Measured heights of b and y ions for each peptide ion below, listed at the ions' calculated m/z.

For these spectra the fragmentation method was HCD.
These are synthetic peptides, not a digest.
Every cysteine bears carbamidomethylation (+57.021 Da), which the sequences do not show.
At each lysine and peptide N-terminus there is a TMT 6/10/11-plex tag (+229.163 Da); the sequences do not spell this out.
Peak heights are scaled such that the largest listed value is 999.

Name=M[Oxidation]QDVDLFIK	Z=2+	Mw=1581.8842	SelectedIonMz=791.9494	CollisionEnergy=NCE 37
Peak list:
376.276	999 <y1>
377.206	90 <b1>
489.360	350 <y2>
620.291	90 <b3>
636.428	340 <y3>
719.360	30 <b4>
749.512	500 <y4>
834.386	120 <b5>
864.539	180 <y5>
947.471	40 <b6>
963.608	270 <y6>
1078.635	120 <y7>
1094.539	60 <b7>
1206.693	130 <y8>
END

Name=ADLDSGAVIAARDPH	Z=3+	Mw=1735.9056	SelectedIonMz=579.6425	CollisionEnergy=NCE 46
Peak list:
156.077	999 <y1>
253.130	599 <y2>
301.207	140 <b1>
368.156	20 <y3>
416.234	769 <b2>
524.258	30 <y4>
529.318	320 <b3>
595.295	70 <y5>
644.345	639 <b4>
666.332	290 <y6>
685.385	20 <b12(2+)>
731.377	190 <b5>
742.899	20 <b13(2+)>
779.416	170 <y7>
788.399	709 <b6>
859.436	430 <b7>
878.484	30 <y8>
949.521	10 <y9>
958.504	100 <b8>
1006.543	10 <y10>
1071.588	10 <b9>
END

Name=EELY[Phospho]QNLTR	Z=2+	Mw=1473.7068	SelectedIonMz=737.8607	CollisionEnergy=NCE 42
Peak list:
175.119	999 <y1>
276.167	280 <y2>
359.213	549 <b1>
389.251	210 <y3>
488.255	659 <b2>
503.294	120 <y4>
601.339	829 <b3>
844.369	280 <b4>
972.428	160 <b5>
1086.471	150 <b6>
END

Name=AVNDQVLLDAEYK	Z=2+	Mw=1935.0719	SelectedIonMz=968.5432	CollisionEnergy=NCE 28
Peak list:
301.207	150 <b1>
376.276	300 <y1>
400.276	190 <b2>
514.319	120 <b3>
539.339	350 <y2>
629.346	999 <b4>
668.382	160 <y3>
739.419	929 <y4>
757.404	220 <b5>
854.446	310 <y5>
856.473	380 <b6>
1080.614	360 <y7>
1082.641	200 <b8>
1179.682	80 <y8>
1197.668	470 <b9>
1268.705	80 <b10>
1307.741	490 <y9>
1397.747	180 <b11>
1422.768	80 <y10>
1536.811	150 <y11>
END

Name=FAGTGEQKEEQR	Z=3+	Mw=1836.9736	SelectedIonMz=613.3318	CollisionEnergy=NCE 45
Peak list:
175.119	999 <y1>
303.178	839 <y2>
377.239	549 <b1>
432.220	230 <y3>
448.276	310 <b2>
459.764	20 <y5(2+)>
505.297	300 <b3>
523.793	50 <y6(2+)>
561.263	110 <y4>
606.345	160 <b4>
616.825	20 <y8(2+)>
639.366	40 <b8(2+)>
663.366	250 <b5>
667.349	20 <y9(2+)>
695.860	40 <y10(2+)>
703.888	50 <b9(2+)>
731.378	60 <y11(2+)>
792.409	200 <b6>
832.438	50 <b11(2+)>
918.521	30 <y5>
920.468	110 <b7>
1232.643	60 <y8>
1333.691	20 <y9>
END

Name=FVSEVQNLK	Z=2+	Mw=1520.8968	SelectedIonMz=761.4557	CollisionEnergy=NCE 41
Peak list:
376.276	559 <y1>
377.239	999 <b1>
476.307	410 <b2>
489.360	250 <y2>
563.339	320 <b3>
603.403	260 <y3>
692.382	769 <b4>
731.461	180 <y4>
791.450	260 <b5>
830.530	100 <y5>
919.509	180 <b6>
959.572	40 <y6>
1033.552	130 <b7>
1046.604	80 <y7>
1145.673	40 <y8>
1146.636	50 <b8>
END

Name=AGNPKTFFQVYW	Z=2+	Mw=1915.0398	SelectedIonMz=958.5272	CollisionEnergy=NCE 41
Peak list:
205.097	300 <y1>
301.207	410 <b1>
358.229	320 <b2>
368.160	200 <y2>
472.272	849 <b3>
514.319	559 <b6(2+)>
569.324	80 <b4>
587.853	919 <b7(2+)>
661.387	819 <b8(2+)>
725.416	999 <b9(2+)>
774.951	80 <b10(2+)>
856.482	20 <b11(2+)>
926.582	70 <b5>
1027.630	50 <b6>
1174.698	40 <b7>
1321.767	30 <b8>
END

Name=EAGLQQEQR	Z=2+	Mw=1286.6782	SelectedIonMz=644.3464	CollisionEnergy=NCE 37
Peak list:
175.119	799 <y1>
303.178	819 <y2>
359.213	410 <b1>
430.250	140 <b2>
487.271	470 <b3>
600.355	859 <b4>
728.414	729 <b5>
801.421	100 <y6>
856.473	390 <b6>
858.443	310 <y7>
929.480	999 <y8>
985.515	589 <b7>
END

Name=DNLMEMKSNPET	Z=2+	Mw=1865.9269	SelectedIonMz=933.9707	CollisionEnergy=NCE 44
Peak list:
120.066	20 <y1>
249.108	10 <y2>
345.197	999 <b1>
346.161	70 <y3>
459.240	869 <b2>
572.324	569 <b3>
660.856	40 <b7(2+)>
703.365	370 <b4>
704.372	80 <b8(2+)>
761.394	50 <b9(2+)>
832.407	440 <b5>
963.448	100 <b6>
1035.534	10 <y7>
1164.577	10 <y8>
END

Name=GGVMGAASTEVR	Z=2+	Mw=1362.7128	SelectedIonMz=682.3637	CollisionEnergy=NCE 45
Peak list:
175.119	999 <y1>
274.187	929 <y2>
287.192	170 <b1>
344.213	450 <b2>
403.230	40 <y3>
443.282	519 <b3>
504.278	50 <y4>
574.322	260 <b4>
591.310	60 <y5>
631.344	749 <b5>
662.347	50 <y6>
702.381	559 <b6>
733.384	30 <y7>
773.418	230 <b7>
790.405	110 <y8>
860.450	100 <b8>
921.446	70 <y9>
961.497	40 <b9>
1077.536	20 <y11>
1090.540	30 <b10>
END

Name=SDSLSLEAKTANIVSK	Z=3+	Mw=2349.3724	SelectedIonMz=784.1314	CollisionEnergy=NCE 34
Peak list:
317.202	210 <b1>
376.276	999 <y1>
432.229	679 <b2>
463.308	609 <y2>
519.261	270 <b3>
562.376	450 <y3>
632.345	210 <b4>
659.927	90 <y8(2+)>
675.460	190 <y4>
695.403	440 <b9(2+)>
719.377	330 <b5>
745.927	220 <b10(2+)>
759.966	100 <y10(2+)>
781.445	250 <b11(2+)>
789.503	270 <y5>
832.461	210 <b6>
838.467	669 <b12(2+)>
860.024	150 <y12(2+)>
860.540	340 <y6>
895.009	270 <b13(2+)>
916.567	60 <y13(2+)>
944.543	210 <b14(2+)>
960.083	230 <y14(2+)>
988.059	80 <b15(2+)>
1017.596	70 <y15(2+)>
1032.541	210 <b8>
END

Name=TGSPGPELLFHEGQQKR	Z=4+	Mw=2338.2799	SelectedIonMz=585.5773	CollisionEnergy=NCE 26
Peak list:
371.211	71 <y7(3+)>
420.233	107 <y8(3+)>
423.261	107 <y5(2+)>
457.928	107 <y9(3+)>
475.271	250 <b3>
487.783	143 <y6(2+)>
495.623	178 <y10(3+)>
556.312	535 <y7(2+)>
570.988	321 <y12(3+)>
622.346	107 <y14(3+)>
629.346	464 <b5>
629.846	999 <y8(2+)>
683.372	36 <b11(2+)>
686.388	642 <y9(2+)>
742.930	321 <y10(2+)>
747.893	36 <b12(2+)>
807.452	143 <y11(2+)>
855.441	321 <b7>
855.978	71 <y12(2+)>
884.489	71 <y13(2+)>
968.525	143 <b8>
1081.609	36 <b9>
END

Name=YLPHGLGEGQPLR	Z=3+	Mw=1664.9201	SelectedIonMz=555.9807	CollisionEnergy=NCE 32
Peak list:
175.119	210 <y1>
370.718	539 <b4(2+)>
385.256	110 <y3>
393.234	140 <b1>
399.229	919 <b5(2+)>
455.771	130 <b6(2+)>
484.282	80 <b7(2+)>
506.318	999 <b2>
532.286	40 <y10(2+)>
548.803	110 <b8(2+)>
570.336	270 <y5>
577.314	40 <b9(2+)>
580.812	50 <y11(2+)>
603.370	210 <b3>
641.343	120 <b10(2+)>
699.378	190 <y6>
740.429	70 <b4>
756.400	789 <y7>
797.451	30 <b5>
869.484	210 <y8>
926.505	709 <y9>
1063.564	70 <y10>
END